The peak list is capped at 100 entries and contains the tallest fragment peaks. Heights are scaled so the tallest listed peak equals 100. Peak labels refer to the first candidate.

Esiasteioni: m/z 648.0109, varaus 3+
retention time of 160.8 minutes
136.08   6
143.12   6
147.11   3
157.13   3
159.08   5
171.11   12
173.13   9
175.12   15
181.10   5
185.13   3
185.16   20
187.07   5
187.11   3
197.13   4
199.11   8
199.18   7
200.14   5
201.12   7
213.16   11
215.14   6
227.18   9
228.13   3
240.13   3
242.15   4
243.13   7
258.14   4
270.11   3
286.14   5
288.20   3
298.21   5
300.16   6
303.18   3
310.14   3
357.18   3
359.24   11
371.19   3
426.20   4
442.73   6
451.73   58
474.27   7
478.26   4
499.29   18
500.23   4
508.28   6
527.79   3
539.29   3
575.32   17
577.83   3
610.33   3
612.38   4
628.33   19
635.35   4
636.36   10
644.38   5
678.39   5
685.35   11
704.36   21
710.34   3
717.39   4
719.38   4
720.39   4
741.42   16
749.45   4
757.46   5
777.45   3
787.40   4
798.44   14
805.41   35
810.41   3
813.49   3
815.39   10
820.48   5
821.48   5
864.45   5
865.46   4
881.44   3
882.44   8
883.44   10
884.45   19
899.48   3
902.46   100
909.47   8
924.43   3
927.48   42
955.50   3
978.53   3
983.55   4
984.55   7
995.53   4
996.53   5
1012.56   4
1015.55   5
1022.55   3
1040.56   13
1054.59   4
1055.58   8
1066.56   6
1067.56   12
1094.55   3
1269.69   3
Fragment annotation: 175.12 -> y1, 288.20 -> y2, 359.24 -> y3, 474.27 -> y4, 575.32 -> y5, 704.36 -> y6, 805.41 -> y7, 902.46 -> y8, 451.73 -> y8++, 1015.55 -> y9, 508.28 -> y9++, 187.07 -> b2, 300.16 -> b3, 628.33 -> b6, 685.35 -> b7, 798.44 -> b8, 927.48 -> b9, 1040.56 -> b10, 787.40 -> y7-H2O, 442.73 -> y8-H2O++, 610.33 -> b6-H2O, 909.47 -> b9-H2O, 1022.55 -> b10-H2O, 159.08 -> a2, 899.48 -> a9, 143.12 -> int GL-CO, 157.13 -> int AL-CO, 171.11 -> int GL, 181.10 -> int PT-H2O, 185.13 -> int AL, 199.11 -> int PT, 200.14 -> int KA, 215.14 -> int LE-CO, 243.13 -> int LE, 371.19 -> int AEGL
Interpretation: DALKAEGLELPTETDALR
Certainty: 99%
PTMs: none; Elemental formula: C83H140N22O31; Calculated mass: 1941.0055 Da; Share of listed intensity explained: 57%; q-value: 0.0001; Measured neutral mass: 1941.011 Da
Probably co-isolated: VLESAGIDVAYAIHPVAGR/3 at m/z 646.69, with 213.16 -> b2, 303.18 -> y3, 636.36 -> y6, 820.48 -> y8, 983.55 -> y9

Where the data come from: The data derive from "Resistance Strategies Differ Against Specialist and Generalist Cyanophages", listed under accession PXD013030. Conditions of this sample: organism: Synechococcus; treatment: cyanophage infection. Protein digestion was performed with trypsin. The spectra come from Q Exactive, and fragmentation was by HCD.